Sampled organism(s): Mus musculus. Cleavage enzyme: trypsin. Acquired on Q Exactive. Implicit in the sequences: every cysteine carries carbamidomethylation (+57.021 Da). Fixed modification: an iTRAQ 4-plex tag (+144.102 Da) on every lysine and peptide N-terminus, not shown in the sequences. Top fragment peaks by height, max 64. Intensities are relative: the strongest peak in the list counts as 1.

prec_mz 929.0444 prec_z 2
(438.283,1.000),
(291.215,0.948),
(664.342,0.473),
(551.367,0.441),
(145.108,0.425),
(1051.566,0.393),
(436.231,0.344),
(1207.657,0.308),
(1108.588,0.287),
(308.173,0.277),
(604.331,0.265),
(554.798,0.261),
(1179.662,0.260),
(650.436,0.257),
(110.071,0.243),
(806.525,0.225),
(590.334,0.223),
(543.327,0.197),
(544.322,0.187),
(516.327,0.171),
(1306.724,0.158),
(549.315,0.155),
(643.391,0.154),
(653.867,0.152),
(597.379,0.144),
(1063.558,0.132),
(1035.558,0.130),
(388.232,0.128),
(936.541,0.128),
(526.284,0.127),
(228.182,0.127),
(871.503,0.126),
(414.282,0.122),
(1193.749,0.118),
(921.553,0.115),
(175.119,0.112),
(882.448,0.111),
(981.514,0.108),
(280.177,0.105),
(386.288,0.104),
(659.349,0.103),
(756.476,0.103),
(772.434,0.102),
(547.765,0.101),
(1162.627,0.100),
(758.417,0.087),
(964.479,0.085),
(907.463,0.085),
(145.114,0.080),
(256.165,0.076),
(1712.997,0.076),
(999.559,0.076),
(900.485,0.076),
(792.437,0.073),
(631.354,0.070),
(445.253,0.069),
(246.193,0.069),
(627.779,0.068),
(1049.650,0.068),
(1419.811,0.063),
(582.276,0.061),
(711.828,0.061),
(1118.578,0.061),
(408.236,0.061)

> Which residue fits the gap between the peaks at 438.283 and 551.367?
The match is leucine or isoleucine (L/I): gap 113.084, residue mass 113.084.

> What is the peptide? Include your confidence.
YQLDKDGVVLFK, probability 99%

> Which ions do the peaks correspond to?
145.108 whole tag | 256.165 internal GVV | 280.177 a1 | 291.215 y1 | 308.173 b1 | 388.232 internal DK | 408.236 a2 | 436.231 b2 | 438.283 y2 | 445.253 internal KDG | 526.284 b6^2 | 544.322 internal KDGV | 549.315 b3 | 551.367 y3 | 554.798 b7^2 | 597.379 y8^2 | 604.331 b8^2 | 650.436 y4 | 653.867 b9^2 | 664.342 b4 | 806.525 y6 | 921.553 y7 | 936.541 b5 | 1051.566 b6 | 1108.588 b7 | 1179.662 a8 | 1193.749 y8 | 1207.657 b8 | 1306.724 b9 | 1419.811 b10

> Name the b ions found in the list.
b1, b2, b3, b4, b5, b6, b7, b8, b9 and b10.

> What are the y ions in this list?
y1, y2, y3, y4, y6, y7 and y8.